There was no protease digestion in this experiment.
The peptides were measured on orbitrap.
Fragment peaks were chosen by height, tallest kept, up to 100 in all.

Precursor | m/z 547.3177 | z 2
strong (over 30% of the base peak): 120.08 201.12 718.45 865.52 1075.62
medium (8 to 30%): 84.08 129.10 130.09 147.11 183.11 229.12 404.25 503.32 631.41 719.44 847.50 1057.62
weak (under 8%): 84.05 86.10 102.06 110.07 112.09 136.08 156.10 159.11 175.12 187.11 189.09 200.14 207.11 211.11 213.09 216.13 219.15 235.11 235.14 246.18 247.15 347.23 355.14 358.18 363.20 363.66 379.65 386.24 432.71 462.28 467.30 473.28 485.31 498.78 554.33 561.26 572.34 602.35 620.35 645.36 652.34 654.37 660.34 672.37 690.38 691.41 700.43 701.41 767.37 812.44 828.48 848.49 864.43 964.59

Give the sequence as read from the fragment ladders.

The uncharged mass of the precursor at m/z 547.3177 (2+) is 1092.621 Da.

y ions: C-terminus first, starting mass water plus a proton (19.018):
y1 147.11: +128.09 = K
y2 246.18: +99.07 = V
y3 347.23: +101.05 = T
y4 404.25: +57.02 = G
y5 503.32: +99.07 = V
y6 631.41: +128.09 = K
y7 718.45: +87.04 = S
y8 865.52: +147.07 = F
y9 964.59: +99.07 = V
Gap from the last y ion to MH+: 129.04 = E

Reading the b ions from the N-terminus, with a proton (1.007) as the start:
b2 229.12: +228.11 = a gap consistent with D + L/I, or E + V, or M + P
b ion 690.38: +461.26 = a gap of unknown composition

Peptide: EVFSKVGTVK | calculated mass: 1092.618 Da.

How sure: confident
Interpreted peaks:
- imm E-18, 84.05
- imm K-17, 84.08
- a1, 102.06
- imm F, 120.08
- y1-18, 129.10
- y1-17, 130.09
- y1, 147.11
- a2, 201.12
- internal FS-28, 207.11
- b2-18, 211.11
- internal SK, 216.13
- internal VF-28, 219.15
- b2, 229.12
- internal FS, 235.11
- y2, 246.18
- internal VF, 247.15
- y3, 347.23
- b3-18, 358.18
- internal FSK, 363.20
- y4-18, 386.24
- y4, 404.25
- internal VFSK, 462.28
- y5-18, 485.31
- y5, 503.32
- y6, 631.41
- b6-18, 672.37
- b6, 690.38
- y7-18, 700.43
- y7, 718.45
- y8-18, 847.50
- y8-17, 848.49
- y8, 865.52
- y9, 964.59